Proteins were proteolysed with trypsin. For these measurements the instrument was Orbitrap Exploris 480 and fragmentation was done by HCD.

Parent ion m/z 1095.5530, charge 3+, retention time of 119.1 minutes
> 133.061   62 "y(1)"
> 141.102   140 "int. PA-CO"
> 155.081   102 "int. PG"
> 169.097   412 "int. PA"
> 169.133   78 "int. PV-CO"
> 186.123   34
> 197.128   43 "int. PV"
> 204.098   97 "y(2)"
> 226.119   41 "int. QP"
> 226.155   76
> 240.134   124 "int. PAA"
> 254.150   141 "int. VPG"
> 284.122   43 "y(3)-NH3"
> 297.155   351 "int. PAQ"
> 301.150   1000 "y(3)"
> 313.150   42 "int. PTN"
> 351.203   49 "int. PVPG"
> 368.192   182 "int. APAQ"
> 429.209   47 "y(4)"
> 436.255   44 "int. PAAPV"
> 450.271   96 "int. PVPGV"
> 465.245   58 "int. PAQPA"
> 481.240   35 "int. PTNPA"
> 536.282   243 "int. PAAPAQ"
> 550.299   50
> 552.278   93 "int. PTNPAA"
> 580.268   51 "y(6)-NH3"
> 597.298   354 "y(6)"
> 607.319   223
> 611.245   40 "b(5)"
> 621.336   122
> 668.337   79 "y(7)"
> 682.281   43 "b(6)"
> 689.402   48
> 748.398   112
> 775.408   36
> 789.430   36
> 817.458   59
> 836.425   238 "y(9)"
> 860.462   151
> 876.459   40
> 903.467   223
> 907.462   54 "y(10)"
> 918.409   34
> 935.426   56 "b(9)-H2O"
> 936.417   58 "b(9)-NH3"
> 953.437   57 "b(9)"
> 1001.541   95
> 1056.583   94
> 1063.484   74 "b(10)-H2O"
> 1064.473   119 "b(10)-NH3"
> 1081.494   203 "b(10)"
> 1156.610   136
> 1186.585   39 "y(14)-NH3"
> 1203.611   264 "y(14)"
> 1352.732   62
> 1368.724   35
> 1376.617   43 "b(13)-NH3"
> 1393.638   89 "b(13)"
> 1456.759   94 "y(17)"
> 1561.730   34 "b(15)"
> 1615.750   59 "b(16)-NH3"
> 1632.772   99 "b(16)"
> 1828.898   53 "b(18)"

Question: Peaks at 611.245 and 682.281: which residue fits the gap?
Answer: The match is alanine (A): gap 71.036, residue mass 71.037.

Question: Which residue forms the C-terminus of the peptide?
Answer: Asparagine, written N.

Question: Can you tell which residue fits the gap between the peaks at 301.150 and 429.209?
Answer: The separation is 128.059, consistent with glutamine (Q) at residue mass 128.059.

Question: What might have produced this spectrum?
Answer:
* YFDNAAGTLQPTNPAAPVPGVPGAAAPAAPAQPAN	99%